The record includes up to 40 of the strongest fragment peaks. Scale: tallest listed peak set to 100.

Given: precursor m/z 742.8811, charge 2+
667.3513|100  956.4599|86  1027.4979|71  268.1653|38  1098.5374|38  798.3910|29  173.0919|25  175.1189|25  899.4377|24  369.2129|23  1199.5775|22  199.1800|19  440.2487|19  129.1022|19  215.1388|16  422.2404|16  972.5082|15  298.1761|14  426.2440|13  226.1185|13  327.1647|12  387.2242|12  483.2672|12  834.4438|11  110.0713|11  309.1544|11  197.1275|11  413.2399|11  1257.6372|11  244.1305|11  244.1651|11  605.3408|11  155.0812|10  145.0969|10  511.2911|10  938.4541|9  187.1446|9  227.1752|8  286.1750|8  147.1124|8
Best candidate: ATLTAAGTMPSGPPGR (99%)
Molecular formula: C62H105N19O21S
Calculated mass: 1483.7453 Da
Matched intensity: 79%
Source protein: Methanethiol oxidase (PCOR1329_LOCUS54769, A0ABN9V551)
Measured neutral mass: 1483.748 Da
Residues the ladder does not order: A1-T2, P10-S11, P13-G15
Matched peaks: {"y7": 667.3513, "y10": 956.4599, "y11": 1027.4979, "b3-H2O": 268.1653, "y12": 1098.5374, "y8": 798.3910, "b2": 173.0919, "y1": 175.1189, "y9": 899.4377, "b4-H2O": 369.2129, "y13": 1199.5775, "b5-H2O": 440.2487, "int(TL)": 215.1388, "y4": 426.2440, "int(TAA-H2O)": 226.1185, "b4": 387.2242, "y5": 483.2672, "int(GPPG)": 309.1544, "int(TL-H2O)": 197.1275, "int(TAA)": 244.1305, "b2-H2O": 155.0812, "a2": 145.0969, "b6-H2O": 511.2911, "y10-H2O": 938.4541, "int(TL-CO)": 187.1446, "b3": 286.1750}

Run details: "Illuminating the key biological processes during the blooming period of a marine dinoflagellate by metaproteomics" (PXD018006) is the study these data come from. Species of origin: Prorocentrum donghaiense. Recorded for this sample: material: cells (field phytoplankton); setting: coastal sea, dinoflagellate bloom area; extract: tryptic peptides, high-pH reversed-phase fraction. Digestion protease: trypsin. Measured on Q Exactive HF (HCD).